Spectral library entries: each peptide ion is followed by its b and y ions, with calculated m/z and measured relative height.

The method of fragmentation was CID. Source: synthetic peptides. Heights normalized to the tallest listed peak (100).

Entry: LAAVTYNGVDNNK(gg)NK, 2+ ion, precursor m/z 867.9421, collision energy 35
256.1656|4.0 (b3), 261.1557|6.0 (y2), 355.2340|43.0 (b4), 456.2816|13.0 (b5),
473.2411|8.0 (y7 2+), 501.7518|20.0 (y8 2+), 503.2936|10.0 (y3), 558.7733|3.0 (y9 2+),
617.3365|15.0 (y4), 619.3450|100.0 (b6), 640.3049|15.0 (y10 2+), 690.8287|13.0 (y11 2+),
731.3795|34.0 (y5), 733.3879|11.0 (b7), 737.8679|3.0 (b13 2+), 740.3630|30.0 (y12 2+),
775.8815|46.0 (y13 2+), 790.4094|3.0 (b8), 794.8893|5.0 (b14 2+), 811.4001|30.0 (y14 2+),
846.4064|48.0 (y6), 889.4778|3.0 (b9), 945.4749|15.0 (y7), 1002.4963|48.0 (y8),
1004.5048|7.0 (b10), 1116.5392|36.0 (y9), 1118.5476|4.0 (b11), 1232.5906|4.0 (b12),
1279.6025|23.0 (y10), 1380.6503|32.0 (y11), 1474.7285|5.0 (b13), 1588.7714|6.0 (b14)

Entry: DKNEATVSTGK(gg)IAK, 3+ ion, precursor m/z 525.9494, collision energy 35
179.5897|1.0 (b3 2+), 218.1499|12.0 (y2), 244.1292|7.0 (b2), 287.1896|3.0 (y4 2+),
330.1534|9.0 (b6 2+), 331.2340|11.0 (y3), 358.1721|5.0 (b3), 366.2242|17.0 (y6 2+),
379.6876|14.0 (b7 2+), 409.7402|71.0 (y7 2+), 423.2036|10.0 (b8 2+), 459.2744|67.0 (y8 2+),
473.7274|12.0 (b9 2+), 487.2147|100.0 (b4), 502.2382|16.0 (b10 2+), 509.7982|14.0 (y9 2+),
545.3168|15.0 (y10 2+), 558.2518|23.0 (b5), 573.3719|17.0 (y4), 609.8381|12.0 (y11 2+),
623.3071|81.0 (b11 2+), 630.3933|90.0 (y5), 659.2995|44.0 (b6), 666.8595|26.0 (y12 2+),
679.8492|47.0 (b12 2+), 715.3677|61.0 (b13 2+), 730.9070|11.0 (y13 2+), 731.4410|91.0 (y6),
758.3679|45.0 (b7), 818.4730|73.0 (y7), 845.4000|9.0 (b8), 917.5414|5.0 (y8),
946.4476|4.0 (b9), 1018.5891|1.0 (y9)

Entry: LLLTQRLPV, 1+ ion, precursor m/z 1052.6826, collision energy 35
340.2595|1.0 (b3), 441.3072|3.0 (b4), 484.3242|4.0 (y4), 569.3657|4.0 (b5),
612.3828|4.0 (y5), 713.4304|3.0 (y6), 725.4669|100.0 (b6), 826.5145|4.0 (y7),
838.5509|38.0 (b7), 935.6036|6.0 (b8), 939.5986|1.0 (y8)

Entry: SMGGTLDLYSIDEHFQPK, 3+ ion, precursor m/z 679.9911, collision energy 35
219.0798|3.0 (b2), 244.1656|2.0 (y2), 550.7722|1.0 (y9 2+), 632.3038|2.0 (y10 2+),
656.3515|1.0 (y5), 662.2814|8.0 (b7), 746.3594|4.0 (y12 2+), 802.9014|8.0 (y13 2+),
853.4252|4.0 (y14 2+), 881.9360|7.0 (y15 2+), 897.9038|6.0 (b16 2+), 910.4467|100.0 (y16 2+)